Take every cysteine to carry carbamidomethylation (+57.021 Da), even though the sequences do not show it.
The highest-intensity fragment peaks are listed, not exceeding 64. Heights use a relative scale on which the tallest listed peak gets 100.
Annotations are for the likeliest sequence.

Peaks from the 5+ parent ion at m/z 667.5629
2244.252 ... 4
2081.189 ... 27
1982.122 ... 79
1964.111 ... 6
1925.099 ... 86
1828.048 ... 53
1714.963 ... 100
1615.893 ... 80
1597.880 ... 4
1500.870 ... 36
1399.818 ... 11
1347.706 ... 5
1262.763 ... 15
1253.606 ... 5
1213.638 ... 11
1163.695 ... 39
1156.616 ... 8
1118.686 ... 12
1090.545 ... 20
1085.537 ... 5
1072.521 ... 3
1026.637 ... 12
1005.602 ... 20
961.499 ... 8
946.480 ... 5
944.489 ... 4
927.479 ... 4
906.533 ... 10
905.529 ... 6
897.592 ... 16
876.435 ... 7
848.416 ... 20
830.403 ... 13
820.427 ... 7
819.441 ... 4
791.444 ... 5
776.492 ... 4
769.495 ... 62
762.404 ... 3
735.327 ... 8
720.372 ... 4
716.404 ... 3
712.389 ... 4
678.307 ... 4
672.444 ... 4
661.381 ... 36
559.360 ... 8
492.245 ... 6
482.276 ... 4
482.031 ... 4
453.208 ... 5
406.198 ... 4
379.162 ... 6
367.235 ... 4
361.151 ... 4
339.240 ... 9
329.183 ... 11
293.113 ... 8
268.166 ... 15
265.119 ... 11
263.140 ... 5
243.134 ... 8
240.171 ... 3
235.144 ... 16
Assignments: 559.360: y5, 672.444: y6 +L, 769.495: y7 +P, 897.592: y8 +K, 1026.637: y9 +E, 1163.695: y10 +H, 1262.763: y11 +V, 1399.818: y12 +H, 1500.870: y13 +T, 1615.893: y14 +D, 1714.963: y15 +V, 1828.048: y16 +L, 1925.099: y17 +P, 1982.122: y18 +G, 661.381: y18+++, 2081.189: y19 +V, 2244.252: y20 +Y, 379.162: b3 +YSQ, 492.245: b4 +L, 678.307: b6 +GE, 735.327: b7 +G, 848.416: b8 +L, 961.499: b9 +L, 1090.545: b10 +E, 1253.606: b11 +Y, 1597.880: y14-H2O, 905.529: y16-H2O++, 1964.111: y18-H2O, 361.151: b3-H2O, 830.403: b8-H2O, 820.427: a8, 235.144: YV-CO internal, 243.134: LE internal, 263.140: YV internal, 265.119: EY-CO internal, 268.166: GPL internal, 293.113: EY internal, 329.183: SQL internal, 339.240: KPL internal, 367.235: VGPL internal, 406.198: LEY internal, 453.208: VDTH internal
Best hit: YSQLGEGLLEYVGPLVDTHVHEKPLSIALR
Estimated confidence: 0.99
PTMs: none | Formula: C152H241N39O45 | Precursor error: +0.4 ppm | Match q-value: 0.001 | From protein: DNA-directed RNA polymerase subunit omega (rpoZ, A0ABY3ZAS0) | Residues: 44-73 | Cleavage: one end was not made by the enzyme | Order not fixed by the main ion series: Y1-Q3, G5-E6, S26-R30

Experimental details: Organism: Streptomyces rimosus subsp. rimosus. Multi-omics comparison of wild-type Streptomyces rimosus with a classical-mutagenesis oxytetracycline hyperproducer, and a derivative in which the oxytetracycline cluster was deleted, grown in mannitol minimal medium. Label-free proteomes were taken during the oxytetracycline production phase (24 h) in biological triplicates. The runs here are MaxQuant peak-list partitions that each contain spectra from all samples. Sample details: material: cells. The peptides result from digestion with trypsin. For these measurements the instrument was Q Exactive HF. Peaks come from MaxQuant's processed lists, in which most multiply charged fragments are given as 1+.